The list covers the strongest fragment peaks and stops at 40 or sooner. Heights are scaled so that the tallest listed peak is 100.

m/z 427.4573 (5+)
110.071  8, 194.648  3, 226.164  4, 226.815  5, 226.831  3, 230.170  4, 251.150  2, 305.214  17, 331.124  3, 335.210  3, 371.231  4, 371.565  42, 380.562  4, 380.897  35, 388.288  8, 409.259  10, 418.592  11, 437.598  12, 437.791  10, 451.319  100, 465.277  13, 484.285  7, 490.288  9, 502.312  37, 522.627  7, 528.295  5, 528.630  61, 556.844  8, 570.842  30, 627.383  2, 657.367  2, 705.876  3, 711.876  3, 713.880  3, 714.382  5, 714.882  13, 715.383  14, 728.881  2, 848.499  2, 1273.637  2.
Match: [TMTpro]-HK[TMTpro]EHLGTGDVK[TMTpro] (99%)
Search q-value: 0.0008; Precursor neutral mass: 2132.250 Da
Fragment annotation:
- 110.071: immonium H
- 226.164: y(1) 2+
- 251.150: int(HL)
- 305.214: whole tag
- 331.124: int(GTGD)
- 335.210: b(3) 3+
- 380.897: b(4) 3+
- 418.592: b(5) 3+
- 437.598: b(6) 3+
- 437.791: b(2) 2+
- 451.319: y(1)
- 490.288: b(8) 3+
- 502.312: b(3) 2+
- 528.630: b(9) 3+
- 570.842: b(4) 2+
- 627.383: b(5) 2+

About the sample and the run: Enzymatic digestion was performed using trypsin. The data come from Orbitrap Fusion Lumos.